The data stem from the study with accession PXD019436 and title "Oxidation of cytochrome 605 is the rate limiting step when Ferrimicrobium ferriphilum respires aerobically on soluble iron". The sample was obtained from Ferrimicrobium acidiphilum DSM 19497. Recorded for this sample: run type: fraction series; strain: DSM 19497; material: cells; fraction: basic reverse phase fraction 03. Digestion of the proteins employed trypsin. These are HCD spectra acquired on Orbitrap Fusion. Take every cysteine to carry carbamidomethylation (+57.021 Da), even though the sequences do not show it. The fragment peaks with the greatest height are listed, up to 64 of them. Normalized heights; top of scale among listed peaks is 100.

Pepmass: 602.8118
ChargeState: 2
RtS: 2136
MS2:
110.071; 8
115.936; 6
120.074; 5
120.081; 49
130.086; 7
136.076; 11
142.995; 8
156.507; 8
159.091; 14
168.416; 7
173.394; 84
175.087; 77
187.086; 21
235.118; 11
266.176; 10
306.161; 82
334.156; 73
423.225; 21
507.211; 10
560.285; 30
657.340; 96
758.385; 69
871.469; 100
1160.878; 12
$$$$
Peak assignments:
110.071,imm. H
120.081,imm. F
130.086,y1-NH3+
159.091,imm. W
235.118,internal-PH
306.161,a2+
334.156,b2+
423.225,y3+
560.285,y4+
657.340,y5+
758.385,y6+
871.469,y7+
Shortlist:
* FWITPHFEK, probability 99%
PTMs: none
Chemical formula: C61H81N13O13
Precursor mass error: +1.1 ppm
Protein match: Spermatogenesis-associated protein 20-like TRX domain-containing protein (FEAC_24480, A0A0D8FU97)
Protein positions: 268-276
Species: Ferrimicrobium acidiphilum
Precursor neutral mass: 1203.609 Da
Order not fixed by the main ion series: F1-W2, F7-K9